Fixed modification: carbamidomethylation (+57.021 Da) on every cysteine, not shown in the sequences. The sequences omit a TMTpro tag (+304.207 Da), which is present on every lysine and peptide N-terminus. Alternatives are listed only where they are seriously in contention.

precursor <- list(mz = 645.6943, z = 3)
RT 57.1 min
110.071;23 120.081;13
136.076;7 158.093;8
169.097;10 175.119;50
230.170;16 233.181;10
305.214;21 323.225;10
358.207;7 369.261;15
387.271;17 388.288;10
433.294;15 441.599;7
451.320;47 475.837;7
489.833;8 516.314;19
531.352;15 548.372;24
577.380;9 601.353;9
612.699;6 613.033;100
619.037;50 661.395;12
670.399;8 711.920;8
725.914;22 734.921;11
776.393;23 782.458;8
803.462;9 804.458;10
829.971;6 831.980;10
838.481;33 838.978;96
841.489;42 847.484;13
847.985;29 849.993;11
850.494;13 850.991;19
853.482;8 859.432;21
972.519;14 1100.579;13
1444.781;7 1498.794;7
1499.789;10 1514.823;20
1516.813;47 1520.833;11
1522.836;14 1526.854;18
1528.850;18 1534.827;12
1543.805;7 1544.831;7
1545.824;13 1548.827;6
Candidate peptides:
#1 KQIT(+79.97)MEELVR: 0.99
Modified residues: phosphorylation on T4
Chemical formula: C69[13C]14H146N17[15N]4O26PS
Theoretical neutral mass: 1934.0557 Da
Explained intensity: 34%
Backbone bonds with an ion: 7 of 9
Source protein: Plectin (PLEC, Q15149)
Protein positions: 4027-4036
Species: Homo sapiens
Precursor neutral mass: 1934.061 Da
Order not shown by the fragments: M5-E6, L8-V9
Annotation: 613.03 prec-98^3, 175.12 y1, 776.39 y6, 725.91 b7-98^2, 305.21 tag ion, 859.43 y7-98, 516.31 y4, 387.27 y3, 531.35 b4-98^2, 369.26 b1^2, 433.29 b2^2, 972.52 y8-98, 1100.58 y9-98, 661.40 b6-98^2, 831.98 b9-98^2, 158.09 y1-17, 782.46 b8-98^2, 489.83 b3^2

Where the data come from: In terms of species, the sample is from Homo sapiens. Sample details: strain: HEC-50B; material: cells; time: 12 days culture; extract: phosphopeptides (Fe-NTA enrichment); mixed conditions: wild type and MAPK14 knockout, 2D monolayer and 3D spheroid; fraction: 4. Proteolytic enzyme: trypsin. Spectra were acquired by HCD fragmentation; the instrument was Orbitrap Exploris 480.